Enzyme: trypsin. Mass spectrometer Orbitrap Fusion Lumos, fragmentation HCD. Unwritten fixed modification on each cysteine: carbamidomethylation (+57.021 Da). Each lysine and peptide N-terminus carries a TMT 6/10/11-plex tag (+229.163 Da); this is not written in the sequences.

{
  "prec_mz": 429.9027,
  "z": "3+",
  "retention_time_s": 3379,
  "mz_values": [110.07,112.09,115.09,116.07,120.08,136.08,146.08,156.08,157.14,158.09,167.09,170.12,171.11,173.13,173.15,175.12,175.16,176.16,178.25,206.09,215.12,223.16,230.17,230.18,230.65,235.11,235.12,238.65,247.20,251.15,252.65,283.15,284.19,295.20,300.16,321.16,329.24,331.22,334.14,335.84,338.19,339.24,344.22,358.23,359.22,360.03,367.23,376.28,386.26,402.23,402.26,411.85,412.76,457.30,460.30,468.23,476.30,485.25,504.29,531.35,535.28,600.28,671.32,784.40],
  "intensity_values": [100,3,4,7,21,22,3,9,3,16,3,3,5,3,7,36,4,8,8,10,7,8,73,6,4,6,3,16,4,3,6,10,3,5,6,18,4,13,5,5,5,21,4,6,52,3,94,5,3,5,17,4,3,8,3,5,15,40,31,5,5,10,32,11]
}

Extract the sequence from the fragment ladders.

In neutral form, the 3+ precursor at m/z 429.9027 has a mass of 1286.686 Da.

Reading from the C-terminal end, the y series starts at water plus a proton (19.018):
y1 175.12: +156.10 = R
y2 338.19: +163.07 = Y
y3 485.25: +147.06 = F
y4 600.28: +115.03 = D
y5 671.32: +71.04 = A
y6 784.40: +113.08 = L/I
Last y -> MH+ (whole peptide): 503.29 = a gap consistent with H + H, after taking off the terminal +229.16

Series: b; read from: N-terminus; start: a proton (1.007):
b1 367.23: +366.22 = H with the terminal +229.16
b2 504.29: +137.06 = H

The matched peptide is HHIADFYR, calculated mass 1286.672 Da. The masses do not tell L from I, so that choice is not read from the ladders.

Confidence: 0.99
Assignments:
ion	m/z
H immonium	110.07
R-NH3 immonium	112.09
F immonium	120.08
Y immonium	136.08
y1-NH3	158.09
y1	175.12
int HI-CO	223.16
tag ion	230.17
int HI	251.15
b2 2+	252.65
int IAD	300.16
y2-NH3	321.16
int ADF	334.14
y2	338.19
a1	339.24
b1	367.23
b5 2+	402.23
y3-NH3	468.23
a2	476.30
y3	485.25
b2	504.29
y4	600.28
y5	671.32
y6	784.40